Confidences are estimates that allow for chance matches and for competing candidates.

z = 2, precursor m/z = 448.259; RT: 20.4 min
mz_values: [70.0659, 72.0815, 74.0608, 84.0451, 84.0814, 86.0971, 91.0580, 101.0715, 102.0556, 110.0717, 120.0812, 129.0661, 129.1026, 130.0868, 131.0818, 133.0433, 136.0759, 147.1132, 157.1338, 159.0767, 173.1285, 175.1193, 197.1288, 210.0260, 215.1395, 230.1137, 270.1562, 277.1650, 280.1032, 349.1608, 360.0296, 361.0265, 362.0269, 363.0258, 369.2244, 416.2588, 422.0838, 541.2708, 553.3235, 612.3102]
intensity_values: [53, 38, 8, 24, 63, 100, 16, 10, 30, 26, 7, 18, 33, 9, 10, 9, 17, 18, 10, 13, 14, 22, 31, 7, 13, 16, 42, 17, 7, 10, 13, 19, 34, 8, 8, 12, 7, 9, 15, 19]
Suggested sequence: SAALHAGLR
P(correct): 0.98
Also possible: none
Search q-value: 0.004
Protein: Transforming acidic coiled-coil-containing protein 1 (Tacc1, Q6Y685)
Organism: Mus musculus
Order taken from the database: S1-A2, A6-L8
Assigned peaks: 175.1193 is y1, 416.2588 is y4, 553.3235 is y5, 277.1650 is y5^2, 369.2244 is y7^2, 159.0767 is b2, 230.1137 is b3, 131.0818 is a2, 86.0971 is L/I immonium, 110.0717 is H immonium

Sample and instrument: Organism of origin: Mus musculus. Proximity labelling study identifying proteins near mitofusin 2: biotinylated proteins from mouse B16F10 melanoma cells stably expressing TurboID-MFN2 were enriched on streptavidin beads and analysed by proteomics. Experimental condition: strain: B16F10; material: cells; genotype: stable expression of TurboID-MFN2; extract: streptavidin pull-down of biotinylated proteins. Cleavage enzyme: trypsin. Precursors were fragmented using HCD; instrument: Q Exactive.